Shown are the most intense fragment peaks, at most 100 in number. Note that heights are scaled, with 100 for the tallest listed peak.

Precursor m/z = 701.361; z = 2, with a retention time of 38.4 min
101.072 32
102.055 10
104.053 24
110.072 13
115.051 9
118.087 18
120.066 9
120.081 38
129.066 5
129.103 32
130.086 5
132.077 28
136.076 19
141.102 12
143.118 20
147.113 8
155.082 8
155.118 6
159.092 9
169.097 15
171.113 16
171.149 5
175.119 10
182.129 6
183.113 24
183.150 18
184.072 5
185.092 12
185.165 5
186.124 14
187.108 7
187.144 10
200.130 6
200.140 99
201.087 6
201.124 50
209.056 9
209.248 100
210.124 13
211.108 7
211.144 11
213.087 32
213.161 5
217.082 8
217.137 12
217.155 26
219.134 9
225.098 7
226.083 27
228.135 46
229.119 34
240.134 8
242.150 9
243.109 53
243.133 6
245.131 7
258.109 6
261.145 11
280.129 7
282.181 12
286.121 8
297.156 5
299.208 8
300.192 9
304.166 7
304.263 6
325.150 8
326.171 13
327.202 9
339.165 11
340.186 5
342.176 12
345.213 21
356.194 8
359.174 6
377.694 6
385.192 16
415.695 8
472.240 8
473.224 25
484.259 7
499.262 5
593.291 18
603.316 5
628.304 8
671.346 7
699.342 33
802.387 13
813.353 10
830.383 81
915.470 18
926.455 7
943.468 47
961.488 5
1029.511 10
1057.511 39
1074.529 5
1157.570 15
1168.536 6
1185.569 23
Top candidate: NIDREAMLNQVV (99%)
Modified residues: none
Calculated mass: 1400.7082 Da
Explained intensity: 42%
Peptide ends: one end was not made by the enzyme
Identified fragments: 101.072 -> immonium Q, 102.055 -> immonium E, 104.053 -> immonium M, 118.087 -> y_1, 200.140 -> a_2, 210.124 -> b_2-H2O, 211.108 -> b_2-NH3, 217.155 -> y_2, 228.135 -> b_2, 325.150 -> b_3-H2O, 327.202 -> y_3-H2O, 342.176 -> int(NQV), 345.213 -> y_3, 356.194 -> int(LNQ), 359.174 -> int(MLN), 415.695 -> b_7++, 472.240 -> b_8++, 499.262 -> b_4, 593.291 -> b_10++, 628.304 -> b_5, 671.346 -> a_6, 699.342 -> b_6, 802.387 -> a_7, 813.353 -> b_7-NH3, 830.383 -> b_7, 915.470 -> a_8, 943.468 -> b_8, 1029.511 -> a_9, 1057.511 -> b_9, 1157.570 -> y_10-NH3, 1168.536 -> b_10-NH3, 1185.569 -> b_10

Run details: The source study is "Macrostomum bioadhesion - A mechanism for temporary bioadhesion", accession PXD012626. The sample was sourced from Macrostomum lignano. Conditions of this sample: strain: DV1. For digestion, trypsin was used. Recorded with HCD fragmentation (instrument: Q Exactive).